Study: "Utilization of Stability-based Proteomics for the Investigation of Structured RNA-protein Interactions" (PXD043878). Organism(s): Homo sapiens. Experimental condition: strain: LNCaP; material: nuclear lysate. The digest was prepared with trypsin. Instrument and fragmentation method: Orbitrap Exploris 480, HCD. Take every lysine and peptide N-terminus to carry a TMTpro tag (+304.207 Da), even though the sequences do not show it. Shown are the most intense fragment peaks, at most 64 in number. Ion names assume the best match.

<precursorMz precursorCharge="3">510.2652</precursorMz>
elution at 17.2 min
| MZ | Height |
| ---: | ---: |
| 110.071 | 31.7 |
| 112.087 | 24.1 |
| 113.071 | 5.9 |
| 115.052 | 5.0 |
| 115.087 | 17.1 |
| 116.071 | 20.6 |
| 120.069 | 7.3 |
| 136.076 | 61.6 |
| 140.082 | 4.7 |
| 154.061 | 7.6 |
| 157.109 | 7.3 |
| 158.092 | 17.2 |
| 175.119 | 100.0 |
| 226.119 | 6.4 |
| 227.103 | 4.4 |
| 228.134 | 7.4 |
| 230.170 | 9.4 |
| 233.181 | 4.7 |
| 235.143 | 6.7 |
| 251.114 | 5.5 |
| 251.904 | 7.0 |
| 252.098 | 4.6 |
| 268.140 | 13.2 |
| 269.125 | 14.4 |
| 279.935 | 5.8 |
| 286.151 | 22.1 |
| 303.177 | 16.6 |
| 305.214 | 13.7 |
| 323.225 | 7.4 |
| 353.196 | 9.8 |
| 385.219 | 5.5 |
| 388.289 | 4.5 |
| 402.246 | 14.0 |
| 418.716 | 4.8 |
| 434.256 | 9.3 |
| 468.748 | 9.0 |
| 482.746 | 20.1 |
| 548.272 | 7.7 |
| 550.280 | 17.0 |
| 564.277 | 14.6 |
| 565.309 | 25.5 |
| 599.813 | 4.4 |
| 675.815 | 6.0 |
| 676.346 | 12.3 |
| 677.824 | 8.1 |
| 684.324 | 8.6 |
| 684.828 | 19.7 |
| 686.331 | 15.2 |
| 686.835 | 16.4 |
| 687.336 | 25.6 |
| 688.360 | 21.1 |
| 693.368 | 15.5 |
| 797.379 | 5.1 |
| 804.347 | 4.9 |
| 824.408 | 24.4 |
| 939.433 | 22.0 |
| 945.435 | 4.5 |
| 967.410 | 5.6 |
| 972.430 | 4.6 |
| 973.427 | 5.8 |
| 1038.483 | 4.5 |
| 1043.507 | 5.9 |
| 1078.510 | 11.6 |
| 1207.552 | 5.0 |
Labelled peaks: Imm-R-NH3 = 112.087, Imm-Y = 136.076, y1-H2O = 157.109, y1-NH3 = 158.092, y1 = 175.119, int VQ = 228.134, y2-NH3 = 286.151, y2 = 303.177, cleaved tag = 305.214, b3²⁺ = 353.196, y3-NH3 = 385.219, y3 = 402.246, b4²⁺ = 418.716, b1 = 434.256, b5²⁺ = 482.746, y8²⁺ = 548.272, b6²⁺ = 564.277, y4 = 565.309, y5-NH3 = 676.346, b3-NH3 = 688.360, y5 = 693.368, y6 = 824.408, y7 = 939.433, y8-NH3 = 1078.510
Candidate: ERDMQYVQR - very strong, 99%
Elemental formula: C58[13C]7H106N18[15N]2O20S | Theoretical neutral mass: 1527.7789 Da | Precursor mass error: -3.3 ppm | Backbone bonds with an ion: 8 of 8 | Source protein: Cytoplasmic 60S subunit biogenesis factor ZNF622 (ZNF622, Q969S3) | Protein's organism: Homo sapiens | Neutral mass: 1527.774 Da | Order not fixed by the main ion series: none